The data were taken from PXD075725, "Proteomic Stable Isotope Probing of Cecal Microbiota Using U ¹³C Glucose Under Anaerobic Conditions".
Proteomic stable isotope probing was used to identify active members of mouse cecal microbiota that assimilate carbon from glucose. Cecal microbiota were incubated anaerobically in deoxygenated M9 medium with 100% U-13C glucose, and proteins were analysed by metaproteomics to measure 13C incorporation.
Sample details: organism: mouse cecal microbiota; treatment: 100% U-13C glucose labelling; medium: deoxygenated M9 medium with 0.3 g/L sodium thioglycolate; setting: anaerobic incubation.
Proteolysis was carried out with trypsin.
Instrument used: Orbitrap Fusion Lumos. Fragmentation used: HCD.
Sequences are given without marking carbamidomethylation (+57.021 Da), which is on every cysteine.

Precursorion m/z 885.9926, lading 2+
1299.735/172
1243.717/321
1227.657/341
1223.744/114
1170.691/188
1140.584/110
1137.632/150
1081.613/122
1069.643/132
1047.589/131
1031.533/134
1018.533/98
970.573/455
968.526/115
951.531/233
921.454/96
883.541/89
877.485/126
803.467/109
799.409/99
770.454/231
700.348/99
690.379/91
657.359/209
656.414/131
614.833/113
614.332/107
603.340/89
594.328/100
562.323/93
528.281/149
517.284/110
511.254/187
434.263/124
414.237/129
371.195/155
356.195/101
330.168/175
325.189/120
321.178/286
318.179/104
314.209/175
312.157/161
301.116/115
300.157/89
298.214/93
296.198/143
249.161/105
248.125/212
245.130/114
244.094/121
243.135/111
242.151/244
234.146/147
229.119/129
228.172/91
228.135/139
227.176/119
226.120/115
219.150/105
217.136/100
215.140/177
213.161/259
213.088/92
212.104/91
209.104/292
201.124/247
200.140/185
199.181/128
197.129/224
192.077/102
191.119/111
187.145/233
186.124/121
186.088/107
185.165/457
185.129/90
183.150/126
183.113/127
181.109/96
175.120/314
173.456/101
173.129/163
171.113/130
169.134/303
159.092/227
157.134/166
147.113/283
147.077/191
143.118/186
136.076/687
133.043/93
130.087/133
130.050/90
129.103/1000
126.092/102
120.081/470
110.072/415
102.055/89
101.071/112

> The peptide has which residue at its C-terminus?
It is lysine (K).

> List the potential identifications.
  KVGENPVMLLQQISSK: 99%

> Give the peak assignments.
* 101.071 = immonium Q
* 102.055 = immonium E
* 129.103 = y1-H2O
* 130.087 = y1-NH3
* 147.113 = y1
* 228.172 = b2
* 234.146 = y2
* 321.178 = y3
* 414.237 = b4
* 434.263 = y4
* 511.254 = b5-NH3
* 528.281 = b5
* 562.323 = y5
* 690.379 = y6
* 803.467 = y7
* 877.485 = precursor-NH3^2
* 968.526 = b9
* 1047.589 = y9
* 1081.613 = b10
* 1243.717 = y11

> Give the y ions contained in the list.
y1, y2, y3, y4, y5, y6, y7, y9 and y11.

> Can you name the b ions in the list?
b2, b4, b5, b9 and b10.

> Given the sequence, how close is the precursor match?
The computed m/z is 885.9928; the error is therefore -0.2 ppm.